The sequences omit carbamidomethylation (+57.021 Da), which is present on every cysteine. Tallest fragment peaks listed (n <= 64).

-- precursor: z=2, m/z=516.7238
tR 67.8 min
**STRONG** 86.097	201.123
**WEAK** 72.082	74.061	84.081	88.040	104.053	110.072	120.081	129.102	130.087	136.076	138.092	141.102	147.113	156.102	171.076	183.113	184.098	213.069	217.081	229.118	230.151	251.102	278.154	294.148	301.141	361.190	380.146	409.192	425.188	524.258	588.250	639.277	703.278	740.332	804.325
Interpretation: DLTDYMM(+15.99)K 0.55 / DLTDYM(+15.99)MK 0.40
Positional isomers that this scan does not fully resolve.
Marked peaks for the first candidate: 147.11 -> y1 | 294.15 -> y2 | 425.19 -> y3 | 588.25 -> y4 | 703.28 -> y5 | 804.33 -> y6 | 229.12 -> b2 | 129.10 -> y1-H2O | 130.09 -> y1-NH3 | 230.15 -> y2-CH4SO | 361.19 -> y3-CH4SO | 639.28 -> y5-CH4SO | 740.33 -> y6-CH4SO | 88.04 -> a1 | 201.12 -> a2 | 217.08 -> internal TD | 380.15 -> internal TDY | 74.06 -> imm T | 84.08 -> imm K-NH3 | 86.10 -> imm L/I | 104.05 -> imm M | 136.08 -> imm Y

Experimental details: The sample derives from Dreissena polymorpha. For digestion, trypsin was used. Which instrument? Q Exactive HF.